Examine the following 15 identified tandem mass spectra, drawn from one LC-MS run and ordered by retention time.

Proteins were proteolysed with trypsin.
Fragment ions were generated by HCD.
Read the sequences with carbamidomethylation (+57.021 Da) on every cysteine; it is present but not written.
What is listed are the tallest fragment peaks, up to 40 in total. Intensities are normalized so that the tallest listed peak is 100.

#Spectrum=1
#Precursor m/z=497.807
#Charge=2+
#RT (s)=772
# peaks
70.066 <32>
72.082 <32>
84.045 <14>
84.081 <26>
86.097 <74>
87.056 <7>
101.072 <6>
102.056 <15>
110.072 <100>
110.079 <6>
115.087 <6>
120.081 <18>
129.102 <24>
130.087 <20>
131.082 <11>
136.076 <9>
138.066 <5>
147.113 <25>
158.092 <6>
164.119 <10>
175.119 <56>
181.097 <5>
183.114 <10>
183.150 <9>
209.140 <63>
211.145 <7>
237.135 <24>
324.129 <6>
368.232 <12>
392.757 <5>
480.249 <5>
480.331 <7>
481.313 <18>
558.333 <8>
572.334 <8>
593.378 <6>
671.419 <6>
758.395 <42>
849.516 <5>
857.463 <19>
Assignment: [Gln->pyro-Glu]-QVLIRPASK
Confidence in the match: 0.99
Also possible: none
Molecular formula: C45H79N13O12 | Bonds covered: 5 of 8 | Precursor neutral mass: 993.599 Da | Order taken from the database: Q1-V2, P6-S8
Interpreted peaks: 70.066 is immonium P, 72.082 is immonium V, 84.045 is a1, 84.081 is immonium K-NH3, 86.097 is immonium L/I, 101.072 is immonium Q, 129.102 is y1-H2O, 130.087 is y1-NH3, 147.113 is y1, 183.114 is a2, 392.757 is y7(2+), 480.331 is internal LIRP, 558.333 is y5, 593.378 is b5, 671.419 is y6

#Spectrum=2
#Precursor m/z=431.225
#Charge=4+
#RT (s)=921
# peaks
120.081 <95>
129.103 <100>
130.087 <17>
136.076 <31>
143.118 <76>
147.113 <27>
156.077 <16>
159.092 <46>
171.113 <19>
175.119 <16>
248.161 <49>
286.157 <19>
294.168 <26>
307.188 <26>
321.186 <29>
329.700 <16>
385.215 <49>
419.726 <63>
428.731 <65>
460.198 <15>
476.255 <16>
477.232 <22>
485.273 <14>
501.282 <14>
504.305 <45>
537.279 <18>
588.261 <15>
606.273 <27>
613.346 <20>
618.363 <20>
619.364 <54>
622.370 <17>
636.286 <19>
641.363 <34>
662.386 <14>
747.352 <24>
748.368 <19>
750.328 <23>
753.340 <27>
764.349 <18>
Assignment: RHPLHQSLFENDTK
Confidence in the match: 0.99
Also possible: none
Molecular formula: C75H116N24O23 | Bonds covered: 10 of 13 | Precursor neutral mass: 1720.871 Da | Order taken from the database: R1-H2, P3-L4, N11-D12
Interpreted peaks: 120.081 is immonium F, 129.103 is y1-H2O, 130.087 is y1-NH3, 147.113 is y1, 248.161 is y2, 286.157 is b7(3+), 294.168 is b2, 321.186 is b5(2+), 385.215 is b6(2+), 419.726 is b7-H2O(2+), 428.731 is b7(2+), 476.255 is internal QSLF, 477.232 is y4, 485.273 is b8(2+), 504.305 is b4, 588.261 is y5-H2O, 606.273 is y5, 641.363 is b5, 753.340 is y6

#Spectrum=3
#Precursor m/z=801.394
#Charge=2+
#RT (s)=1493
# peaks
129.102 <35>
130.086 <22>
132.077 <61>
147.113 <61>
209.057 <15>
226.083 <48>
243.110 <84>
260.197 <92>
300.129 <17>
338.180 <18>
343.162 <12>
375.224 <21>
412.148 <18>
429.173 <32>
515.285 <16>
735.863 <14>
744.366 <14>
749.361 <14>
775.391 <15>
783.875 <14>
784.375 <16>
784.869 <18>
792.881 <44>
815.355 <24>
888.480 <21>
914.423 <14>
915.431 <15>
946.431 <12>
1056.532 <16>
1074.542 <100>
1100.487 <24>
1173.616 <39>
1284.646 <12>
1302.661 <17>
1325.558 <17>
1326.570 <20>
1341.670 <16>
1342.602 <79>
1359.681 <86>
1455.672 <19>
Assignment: NQGEVGEIREDDLK
Confidence in the match: 0.99
Also possible: none
Molecular formula: C65H108N20O27 | Bonds covered: 10 of 13 | Precursor neutral mass: 1600.773 Da | Order taken from the database: G6-E7, R9-D11
Interpreted peaks: 129.102 is y1-H2O, 130.086 is y1-NH3, 147.113 is y1, 226.083 is b2-NH3, 243.110 is b2, 260.197 is y2, 300.129 is b3, 343.162 is internal GEVG, 375.224 is y3, 412.148 is b4-NH3, 429.173 is b4, 735.863 is y13-NH3(2+), 744.366 is y13(2+), 775.391 is y6, 792.881 is p-NH3(2+), 888.480 is y7, 1056.532 is y9-H2O, 1074.542 is y9, 1173.616 is y10, 1284.646 is y11-H2O, 1302.661 is y11, 1325.558 is b12-NH3, 1326.570 is b12-NH3 isotope, 1341.670 is y12-H2O, 1342.602 is b12, 1359.681 is y12, 1455.672 is b13

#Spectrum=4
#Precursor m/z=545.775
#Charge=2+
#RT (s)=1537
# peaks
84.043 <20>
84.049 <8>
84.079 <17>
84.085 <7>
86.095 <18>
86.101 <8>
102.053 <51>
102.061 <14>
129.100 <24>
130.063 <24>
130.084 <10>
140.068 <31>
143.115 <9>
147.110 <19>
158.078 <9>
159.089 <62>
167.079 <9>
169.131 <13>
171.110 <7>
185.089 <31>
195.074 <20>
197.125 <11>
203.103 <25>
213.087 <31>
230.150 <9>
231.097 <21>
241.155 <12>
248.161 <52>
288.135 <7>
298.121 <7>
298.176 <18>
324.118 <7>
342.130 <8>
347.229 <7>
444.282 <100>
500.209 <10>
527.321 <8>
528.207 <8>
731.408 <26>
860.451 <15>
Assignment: ETEWTPVTK
Confidence in the match: 0.99
Also possible: none
Molecular formula: C49H75N11O17 | Bonds covered: 5 of 8 | Precursor neutral mass: 1089.535 Da | Order taken from the database: E1-T2, W4-T5, T8-K9
Interpreted peaks: 84.043 is immonium E-H2O, 102.053 is a1, 203.103 is a2, 213.087 is b2-H2O, 230.150 is y2-H2O, 231.097 is b2, 248.161 is y2, 288.135 is internal WT, 298.176 is internal TPV, 342.130 is b3-H2O, 347.229 is y3, 444.282 is y4, 527.321 is y5-H2O, 528.207 is b4-H2O, 731.408 is y6, 860.451 is y7

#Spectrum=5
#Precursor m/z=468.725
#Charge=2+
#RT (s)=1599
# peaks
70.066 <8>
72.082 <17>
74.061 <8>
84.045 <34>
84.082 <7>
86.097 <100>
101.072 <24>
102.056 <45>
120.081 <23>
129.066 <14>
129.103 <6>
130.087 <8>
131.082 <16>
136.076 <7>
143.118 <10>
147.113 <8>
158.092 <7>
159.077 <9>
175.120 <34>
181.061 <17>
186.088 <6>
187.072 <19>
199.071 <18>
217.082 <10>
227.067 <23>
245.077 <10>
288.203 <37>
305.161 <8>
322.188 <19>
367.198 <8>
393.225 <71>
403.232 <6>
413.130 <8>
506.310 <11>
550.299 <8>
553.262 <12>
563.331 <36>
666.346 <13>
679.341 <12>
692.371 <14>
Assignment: EDEGIAFR
Confidence in the match: 0.99
Also possible: none
Molecular formula: C40H61N11O15 | Bonds covered: 6 of 7 | Precursor neutral mass: 935.435 Da | Order taken from the database: E1-D2
Interpreted peaks: 84.045 is immonium E-H2O, 86.097 is immonium L/I, 102.056 is a1, 120.081 is immonium F, 158.092 is y1-NH3, 159.077 is internal EG-CO, 175.120 is y1, 187.072 is internal EG, 217.082 is a2, 227.067 is b2-H2O, 245.077 is b2, 305.161 is y2-NH3, 322.188 is y2, 393.225 is y3, 413.130 is b4-H2O, 506.310 is y4, 563.331 is y5, 692.371 is y6

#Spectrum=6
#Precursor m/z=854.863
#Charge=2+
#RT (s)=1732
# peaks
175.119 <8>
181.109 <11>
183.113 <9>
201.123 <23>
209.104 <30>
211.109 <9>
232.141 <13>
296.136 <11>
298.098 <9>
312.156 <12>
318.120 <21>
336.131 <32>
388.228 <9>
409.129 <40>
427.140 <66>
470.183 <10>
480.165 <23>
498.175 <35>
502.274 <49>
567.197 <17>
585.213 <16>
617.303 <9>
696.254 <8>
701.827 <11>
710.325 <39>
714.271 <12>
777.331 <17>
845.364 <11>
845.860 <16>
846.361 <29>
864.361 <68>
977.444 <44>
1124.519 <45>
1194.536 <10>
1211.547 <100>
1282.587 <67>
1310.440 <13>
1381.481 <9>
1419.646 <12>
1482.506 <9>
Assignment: ECHASFLSCDNGVGR
Confidence in the match: 0.99
Also possible: none
Molecular formula: C68H105N23O25S2 | Bonds covered: 12 of 14 | Precursor neutral mass: 1707.711 Da | Order taken from the database: E1-C2, G12-V13
Interpreted peaks: 175.119 is y1, 181.109 is internal HA-CO, 183.113 is internal LS-H2O, 201.123 is internal LS, 209.104 is internal HA, 232.141 is y2, 296.136 is internal HAS, 298.098 is internal CH, 388.228 is y4, 409.129 is b3-H2O, 427.140 is b3, 470.183 is a4, 480.165 is b4-H2O, 498.175 is b4, 502.274 is y5, 567.197 is b5-H2O, 585.213 is b5, 617.303 is y6, 710.325 is y13(2+), 714.271 is b6-H2O, 777.331 is y7, 845.364 is b7, 845.860 is p-H2O(2+), 846.361 is p-NH3(2+), 864.361 is y8, 977.444 is y9, 1124.519 is y10, 1194.536 is y11-NH3, 1211.547 is y11, 1282.587 is y12, 1419.646 is y13

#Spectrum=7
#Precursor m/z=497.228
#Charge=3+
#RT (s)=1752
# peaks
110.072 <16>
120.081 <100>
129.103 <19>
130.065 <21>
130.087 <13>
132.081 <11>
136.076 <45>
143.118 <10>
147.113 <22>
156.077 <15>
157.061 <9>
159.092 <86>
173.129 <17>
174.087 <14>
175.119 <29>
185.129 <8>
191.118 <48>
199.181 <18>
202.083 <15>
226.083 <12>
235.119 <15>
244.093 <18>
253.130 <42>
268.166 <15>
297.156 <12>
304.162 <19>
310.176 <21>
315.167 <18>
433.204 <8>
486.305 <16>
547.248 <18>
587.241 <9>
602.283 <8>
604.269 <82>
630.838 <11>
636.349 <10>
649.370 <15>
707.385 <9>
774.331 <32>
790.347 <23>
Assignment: NSLAANEWGNEER
Confidence in the match: 0.99
Also possible: none
Molecular formula: C61H92N20O24 | Bonds covered: 8 of 12 | Precursor neutral mass: 1488.662 Da | Order taken from the database: N1-S2, A4-E7
Interpreted peaks: 159.092 is immonium W, 174.087 is a2, 175.119 is y1, 202.083 is b2, 297.156 is b3-H2O, 304.162 is y2, 315.167 is b3, 433.204 is y3, 547.248 is y4, 587.241 is y5-NH3, 604.269 is y5, 790.347 is y6

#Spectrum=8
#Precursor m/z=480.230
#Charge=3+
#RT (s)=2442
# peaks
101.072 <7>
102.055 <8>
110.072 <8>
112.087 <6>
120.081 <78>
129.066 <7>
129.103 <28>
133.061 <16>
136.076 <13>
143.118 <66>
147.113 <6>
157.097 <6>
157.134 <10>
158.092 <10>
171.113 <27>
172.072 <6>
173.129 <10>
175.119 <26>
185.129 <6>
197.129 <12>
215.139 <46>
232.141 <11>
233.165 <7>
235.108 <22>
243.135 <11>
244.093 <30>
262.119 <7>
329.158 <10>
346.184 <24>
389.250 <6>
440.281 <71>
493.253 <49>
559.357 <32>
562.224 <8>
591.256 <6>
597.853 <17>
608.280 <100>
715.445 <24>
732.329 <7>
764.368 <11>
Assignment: AVDQFNGVDFNGR
Confidence in the match: 0.99
Also possible: none
Molecular formula: C62H91N19O21 | Bonds covered: 8 of 12 | Precursor neutral mass: 1437.668 Da | Order taken from the database: A1-V2, D3-N6
Interpreted peaks: 101.072 is immonium Q, 112.087 is immonium R-NH3, 120.081 is immonium F, 129.103 is internal GV-CO, 143.118 is a2, 157.097 is internal GV, 158.092 is y1-NH3, 171.113 is b2, 172.072 is internal NG, 175.119 is y1, 232.141 is y2, 244.093 is internal DQ, 262.119 is internal FN, 329.158 is y3-NH3, 346.184 is y3, 493.253 is y4, 591.256 is y5-NH3, 608.280 is y5, 732.329 is b7, 764.368 is y7

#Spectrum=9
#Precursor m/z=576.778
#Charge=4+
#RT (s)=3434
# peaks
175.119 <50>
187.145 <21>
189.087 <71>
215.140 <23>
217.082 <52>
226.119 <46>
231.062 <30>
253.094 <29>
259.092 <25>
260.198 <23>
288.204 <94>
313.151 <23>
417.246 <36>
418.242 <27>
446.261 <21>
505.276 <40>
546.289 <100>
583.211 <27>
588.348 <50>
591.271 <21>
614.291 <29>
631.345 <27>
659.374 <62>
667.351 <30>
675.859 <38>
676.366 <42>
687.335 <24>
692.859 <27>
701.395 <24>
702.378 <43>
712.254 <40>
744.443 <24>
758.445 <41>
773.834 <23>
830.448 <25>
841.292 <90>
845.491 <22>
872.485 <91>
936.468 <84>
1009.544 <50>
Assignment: SQDHDEEINNLHNVIEELR
Confidence in the match: 0.99
Also possible: none
Molecular formula: C95H150N30O37 | Bonds covered: 12 of 18 | Precursor neutral mass: 2303.083 Da | Order taken from the database: S1-D5, N9-L11
Interpreted peaks: 175.119 is y1, 253.094 is internal DH, 259.092 is internal EE, 288.204 is y2, 417.246 is y3, 505.276 is y8(2+), 546.289 is y4, 583.211 is b5, 659.374 is y5, 667.351 is y11-NH3(2+), 675.859 is y11(2+), 676.366 is y11(2+) isotope, 712.254 is b6, 758.445 is y6, 773.834 is b13(2+), 841.292 is b7, 872.485 is y7, 1009.544 is y8

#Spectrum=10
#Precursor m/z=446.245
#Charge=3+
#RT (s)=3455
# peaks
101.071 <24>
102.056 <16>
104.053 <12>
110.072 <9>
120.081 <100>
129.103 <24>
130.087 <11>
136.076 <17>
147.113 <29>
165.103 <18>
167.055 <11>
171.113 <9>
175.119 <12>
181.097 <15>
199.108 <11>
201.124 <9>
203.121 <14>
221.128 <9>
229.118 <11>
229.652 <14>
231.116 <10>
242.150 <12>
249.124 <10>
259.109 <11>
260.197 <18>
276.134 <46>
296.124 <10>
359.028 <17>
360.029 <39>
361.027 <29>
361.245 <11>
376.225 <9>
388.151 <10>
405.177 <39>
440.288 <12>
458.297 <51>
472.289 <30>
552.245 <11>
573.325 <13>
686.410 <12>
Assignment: FQEFVLDPTLK
Confidence in the match: 0.99
Also possible: none
Molecular formula: C64H97N13O18 | Bonds covered: 9 of 10 | Precursor neutral mass: 1335.713 Da | Order taken from the database: F1-Q2
Interpreted peaks: 101.071 is immonium Q, 102.056 is immonium E, 120.081 is immonium F, 129.103 is y1-H2O, 130.087 is y1-NH3, 147.113 is y1, 171.113 is internal PT-CO, 181.097 is internal PT-H2O, 199.108 is internal PT, 201.124 is internal LD-CO, 229.118 is internal LD, 229.652 is y4(2+), 259.109 is b2-NH3, 260.197 is y2, 276.134 is b2, 361.245 is y3, 388.151 is b3-NH3, 405.177 is b3, 440.288 is y4-H2O, 458.297 is y4, 552.245 is b4, 573.325 is y5, 686.410 is y6

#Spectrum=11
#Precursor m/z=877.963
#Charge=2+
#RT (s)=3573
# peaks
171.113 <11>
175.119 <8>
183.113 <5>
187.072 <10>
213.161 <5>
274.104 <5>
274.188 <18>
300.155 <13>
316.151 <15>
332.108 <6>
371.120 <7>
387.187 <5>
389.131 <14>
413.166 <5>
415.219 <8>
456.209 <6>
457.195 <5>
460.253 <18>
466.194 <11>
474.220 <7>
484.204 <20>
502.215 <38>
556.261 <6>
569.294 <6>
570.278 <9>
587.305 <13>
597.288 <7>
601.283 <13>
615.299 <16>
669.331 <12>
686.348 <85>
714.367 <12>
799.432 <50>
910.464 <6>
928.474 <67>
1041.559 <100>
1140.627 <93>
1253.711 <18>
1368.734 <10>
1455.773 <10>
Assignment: LGESDIVIELPEGEVR
Confidence in the match: 0.99
Also possible: none
Molecular formula: C76H127N19O28 | Bonds covered: 12 of 15 | Precursor neutral mass: 1753.911 Da | Order taken from the database: L1-G2, P11-E12, G13-E14
Interpreted peaks: 171.113 is b2, 175.119 is y1, 187.072 is internal GE, 213.161 is internal IV, 274.104 is internal GES, 274.188 is y2, 300.155 is b3, 316.151 is internal SDI, 332.108 is internal ESD, 387.187 is b4, 389.131 is internal GESD, 413.166 is internal PEGE, 415.219 is internal SDIV, 460.253 is y4, 474.220 is a5, 484.204 is b5-H2O, 502.215 is b5, 587.305 is a6, 597.288 is b6-H2O, 615.299 is b6, 686.348 is y6, 714.367 is b7, 799.432 is y7, 910.464 is y8-H2O, 928.474 is y8, 1041.559 is y9, 1140.627 is y10, 1253.711 is y11, 1368.734 is y12, 1455.773 is y13

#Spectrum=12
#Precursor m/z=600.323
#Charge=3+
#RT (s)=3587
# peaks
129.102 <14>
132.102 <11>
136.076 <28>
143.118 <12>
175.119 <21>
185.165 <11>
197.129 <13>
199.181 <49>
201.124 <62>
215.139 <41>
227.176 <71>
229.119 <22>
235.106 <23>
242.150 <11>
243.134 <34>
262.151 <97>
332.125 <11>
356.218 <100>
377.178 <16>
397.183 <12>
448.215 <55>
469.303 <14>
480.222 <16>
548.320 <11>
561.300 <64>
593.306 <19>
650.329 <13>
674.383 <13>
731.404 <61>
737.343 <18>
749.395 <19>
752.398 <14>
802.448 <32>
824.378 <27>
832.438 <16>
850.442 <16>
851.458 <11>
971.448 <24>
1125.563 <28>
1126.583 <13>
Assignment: VDQHIGVTFAGLIADSR
Confidence in the match: 0.99
Also possible: none
Molecular formula: C79H127N23O25 | Bonds covered: 13 of 16 | Precursor neutral mass: 1797.947 Da | Order taken from the database: V1-H4
Interpreted peaks: 175.119 is y1, 199.181 is internal LI-CO, 201.124 is internal VT, 227.176 is internal LI, 242.150 is internal AGL, 262.151 is y2, 377.178 is y3, 448.215 is y4, 480.222 is b4, 561.300 is y5, 593.306 is b5, 650.329 is b6, 674.383 is y6, 731.404 is y7, 749.395 is b7, 802.448 is y8, 832.438 is b8-H2O, 850.442 is b8, 1125.563 is b11

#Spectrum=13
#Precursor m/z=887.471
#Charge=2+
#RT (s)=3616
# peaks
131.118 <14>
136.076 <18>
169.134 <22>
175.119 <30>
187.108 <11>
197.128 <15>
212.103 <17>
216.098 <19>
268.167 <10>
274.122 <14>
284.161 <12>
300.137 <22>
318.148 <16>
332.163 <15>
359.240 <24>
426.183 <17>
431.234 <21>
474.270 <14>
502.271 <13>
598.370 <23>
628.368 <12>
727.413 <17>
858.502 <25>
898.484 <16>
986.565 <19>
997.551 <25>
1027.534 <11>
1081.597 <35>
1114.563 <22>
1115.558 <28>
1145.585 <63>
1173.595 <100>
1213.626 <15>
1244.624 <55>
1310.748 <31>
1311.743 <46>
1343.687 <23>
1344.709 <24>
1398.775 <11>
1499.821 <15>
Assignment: VSMLVAPSFDEPNIVR
Confidence in the match: 0.90
Also possible: none
Molecular formula: C79H128N20O24S | Bonds covered: 8 of 15 | Precursor neutral mass: 1772.927 Da | Order taken from the database: V1-S2, P7-D10, P12-V15
Interpreted peaks: 175.119 is y1, 187.108 is b2, 268.167 is internal VAP, 300.137 is b3-H2O, 318.148 is b3, 332.163 is internal SML, 431.234 is b4, 598.370 is y5, 727.413 is y6, 1173.595 is y10, 1244.624 is y11, 1343.687 is y12
Probable second peptide in the scan: LCTSPNIQSVVVDIAR, 2+, precursor 886.47. Ions: 274.122 is b2, 359.240 is y3, 474.270 is y4, 858.502 is y8, 986.565 is y9, 1310.748 is y12

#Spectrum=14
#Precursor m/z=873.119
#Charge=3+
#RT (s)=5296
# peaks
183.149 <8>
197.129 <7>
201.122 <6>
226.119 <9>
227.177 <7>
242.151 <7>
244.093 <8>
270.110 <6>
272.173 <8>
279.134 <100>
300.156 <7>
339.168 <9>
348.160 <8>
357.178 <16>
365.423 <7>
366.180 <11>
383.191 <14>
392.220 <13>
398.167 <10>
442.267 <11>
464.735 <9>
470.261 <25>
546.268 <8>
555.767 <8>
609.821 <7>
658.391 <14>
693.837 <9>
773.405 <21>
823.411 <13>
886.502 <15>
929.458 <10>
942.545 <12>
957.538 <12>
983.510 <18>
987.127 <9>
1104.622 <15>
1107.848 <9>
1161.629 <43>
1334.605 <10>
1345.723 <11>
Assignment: QHNIGPPTTYYAIGFALDQLLER
Confidence in the match: 0.90
Also possible: none
Molecular formula: C120H181N31O35 | Bonds covered: 4 of 22 | Precursor neutral mass: 2616.335 Da | Order taken from the database: Q1-I13, G14-F15, L17-D18, Q19-R23
Interpreted peaks: 242.151 is internal AIG, 300.156 is internal PTT, 357.178 is internal LDQ, 464.735 is b9-H2O(2+), 470.261 is internal LDQL, 546.268 is b10-H2O(2+), 658.391 is y5, 886.502 is y7, 929.458 is b9-NH3, 957.538 is y8, 1161.629 is y10

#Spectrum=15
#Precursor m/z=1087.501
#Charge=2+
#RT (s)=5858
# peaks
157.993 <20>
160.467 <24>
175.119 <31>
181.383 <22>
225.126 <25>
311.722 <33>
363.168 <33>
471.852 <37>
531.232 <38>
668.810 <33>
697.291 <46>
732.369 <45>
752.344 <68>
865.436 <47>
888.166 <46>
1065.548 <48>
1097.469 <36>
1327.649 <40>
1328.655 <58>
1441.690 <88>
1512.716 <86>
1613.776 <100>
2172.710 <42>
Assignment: ELCSATANFDSIISMLMDR
Confidence in the match: 0.90
Also possible: none
Molecular formula: C90H148N24O32S3 | Bonds covered: 8 of 18 | Precursor neutral mass: 2172.987 Da | Order taken from the database: E1-A5, F9-D10, S11-I12, S14-D18
Interpreted peaks: 175.119 is y1, 225.126 is b2-H2O, 752.344 is y6, 865.436 is y7, 1065.548 is y9, 1327.649 is y11, 1328.655 is y11 isotope, 1441.690 is y12, 1512.716 is y13, 1613.776 is y14